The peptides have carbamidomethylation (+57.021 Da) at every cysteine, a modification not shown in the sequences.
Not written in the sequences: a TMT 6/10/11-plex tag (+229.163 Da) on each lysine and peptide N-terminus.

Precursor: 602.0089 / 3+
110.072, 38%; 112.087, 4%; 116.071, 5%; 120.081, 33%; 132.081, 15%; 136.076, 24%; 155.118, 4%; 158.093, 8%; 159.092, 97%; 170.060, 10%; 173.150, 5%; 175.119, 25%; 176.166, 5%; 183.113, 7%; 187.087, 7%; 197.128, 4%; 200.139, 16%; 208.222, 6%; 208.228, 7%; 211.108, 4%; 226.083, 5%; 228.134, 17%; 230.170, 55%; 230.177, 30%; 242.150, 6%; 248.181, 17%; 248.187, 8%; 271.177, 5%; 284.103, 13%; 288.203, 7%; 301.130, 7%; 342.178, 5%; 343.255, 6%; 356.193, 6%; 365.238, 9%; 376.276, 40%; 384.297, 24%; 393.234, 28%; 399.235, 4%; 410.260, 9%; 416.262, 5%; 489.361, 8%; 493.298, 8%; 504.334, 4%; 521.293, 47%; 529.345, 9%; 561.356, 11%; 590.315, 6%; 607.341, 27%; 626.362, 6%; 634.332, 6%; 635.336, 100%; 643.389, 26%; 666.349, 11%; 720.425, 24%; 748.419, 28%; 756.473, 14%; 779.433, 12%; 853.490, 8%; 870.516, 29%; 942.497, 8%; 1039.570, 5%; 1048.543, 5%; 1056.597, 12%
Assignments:
175.12 y1 +R
288.20 y2 +L
416.26 y3 +Q
529.35 y4 +L
643.39 y5 +N
756.47 y6 +I
870.52 y7 +N
1056.60 y8 +W
393.23 b1 +Y
521.29 b2 +Q
635.34 b3 +N
748.42 b4 +I
1048.54 b6 +WN
158.09 y1-NH3
271.18 y2-NH3
399.24 y3-NH3
626.36 y5-NH3
853.49 y7-NH3
1039.57 y8-NH3
365.24 a1
493.30 a2
607.34 a3
720.43 a4
200.14 int(NI-CO)
228.13 int(NI)
242.15 int(LQ)
301.13 int(WN)
342.18 int(NIN)
356.19 int(QNI)
112.09 imm R-NH3
136.08 imm Y
159.09 imm W
230.17 cleaved tag
Best hit: YQNIWNINLQLR (99%)
Mods: only the fixed ones | Explained intensity: 65% | Cleavages seen: 11 of 11 | Protein's organism: Homo sapiens

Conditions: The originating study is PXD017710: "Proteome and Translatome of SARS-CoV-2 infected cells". The origin of the sample is Homo sapiens. Protein digestion was performed with trypsin. Instrument and fragmentation method: Q Exactive HF, HCD.